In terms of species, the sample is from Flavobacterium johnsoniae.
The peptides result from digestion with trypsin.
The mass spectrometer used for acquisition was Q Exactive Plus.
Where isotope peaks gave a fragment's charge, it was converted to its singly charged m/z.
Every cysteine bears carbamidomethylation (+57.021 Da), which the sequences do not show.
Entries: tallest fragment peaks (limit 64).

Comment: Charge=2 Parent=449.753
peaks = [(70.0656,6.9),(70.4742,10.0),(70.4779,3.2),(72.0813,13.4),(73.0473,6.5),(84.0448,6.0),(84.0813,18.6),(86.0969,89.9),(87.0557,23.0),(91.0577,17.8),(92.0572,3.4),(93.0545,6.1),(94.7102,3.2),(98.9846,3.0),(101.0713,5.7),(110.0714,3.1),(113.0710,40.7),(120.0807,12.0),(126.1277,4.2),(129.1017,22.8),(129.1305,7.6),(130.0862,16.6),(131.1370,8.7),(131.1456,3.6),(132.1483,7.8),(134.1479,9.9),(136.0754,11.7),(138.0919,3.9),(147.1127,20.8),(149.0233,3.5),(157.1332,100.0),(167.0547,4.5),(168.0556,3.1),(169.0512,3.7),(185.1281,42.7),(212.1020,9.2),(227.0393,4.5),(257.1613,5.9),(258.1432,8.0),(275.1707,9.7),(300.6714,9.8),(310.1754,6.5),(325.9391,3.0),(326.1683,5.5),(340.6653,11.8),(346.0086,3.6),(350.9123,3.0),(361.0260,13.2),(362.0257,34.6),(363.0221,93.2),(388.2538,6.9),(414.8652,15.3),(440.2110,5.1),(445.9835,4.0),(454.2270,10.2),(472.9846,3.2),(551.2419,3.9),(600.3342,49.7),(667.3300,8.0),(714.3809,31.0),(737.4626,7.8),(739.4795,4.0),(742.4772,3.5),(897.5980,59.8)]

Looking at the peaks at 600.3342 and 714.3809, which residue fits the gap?
Observed 114.0467, residue mass 114.0429, matched to asparagine (N).

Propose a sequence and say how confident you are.
ALNPDLQK 99%

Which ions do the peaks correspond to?
147.1127 y1, 275.1707 y2, 388.2538 y3, 600.3342 y5, 300.6714 y5++, 714.3809 y6, 185.1281 b2, 129.1017 y1-H2O, 130.0862 y1-NH3, 257.1613 y2-H2O, 258.1432 y2-NH3, 157.1332 a2, 326.1683 int(PDL), 440.2110 int(LNPD), 454.2270 int(PDLQ), 70.0656 immonium P, 84.0448 immonium Q-NH3, 84.0813 immonium K-NH3, 86.0969 immonium L/I, 87.0557 immonium N, 101.0713 immonium Q

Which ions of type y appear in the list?
y1, y2, y3, y5 and y6.

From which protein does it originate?
Xylan alpha-1,2-glucuronidase (SAMN05444388_12217, A0A1M5W2L5), residues 95 to 102.

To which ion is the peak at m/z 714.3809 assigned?
The signal at m/z 714.3809 corresponds to y6, namely the last 6 residues (NPDLQK), charge 1+.

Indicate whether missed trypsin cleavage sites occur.
Zero.